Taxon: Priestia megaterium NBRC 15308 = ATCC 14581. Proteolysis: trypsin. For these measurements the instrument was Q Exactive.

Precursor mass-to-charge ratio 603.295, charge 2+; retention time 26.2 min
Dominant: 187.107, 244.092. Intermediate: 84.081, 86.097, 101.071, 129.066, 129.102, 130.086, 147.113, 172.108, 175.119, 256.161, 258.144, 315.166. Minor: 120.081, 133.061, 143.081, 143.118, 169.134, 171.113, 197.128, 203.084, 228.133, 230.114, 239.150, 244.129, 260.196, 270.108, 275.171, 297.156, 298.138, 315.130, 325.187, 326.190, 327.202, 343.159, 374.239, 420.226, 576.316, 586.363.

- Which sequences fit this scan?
  AGDVASEMAVQK
P(correct): 99%

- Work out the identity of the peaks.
  84.081 -> imm. K-NH3 | 101.071 -> a2 | 129.066 -> b2 | 129.102 -> y1-H2O | 130.086 -> y1-NH3 | 143.118 -> internal-VA-CO | 147.113 -> y1 | 171.113 -> internal-VA | 203.084 -> internal-MA | 228.133 -> internal-VQ | 244.092 -> b3 | 258.144 -> y2-NH3 | 275.171 -> y2 | 315.166 -> a4 | 343.159 -> b4 | 374.239 -> y3 | 576.316 -> y5

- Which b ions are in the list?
  b2, b3 and b4.

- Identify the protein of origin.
  protein-serine/threonine phosphatase (BG04_1153, A0A0B6ARW4), residues 43 to 54.

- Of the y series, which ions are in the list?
  y1, y2, y3 and y5.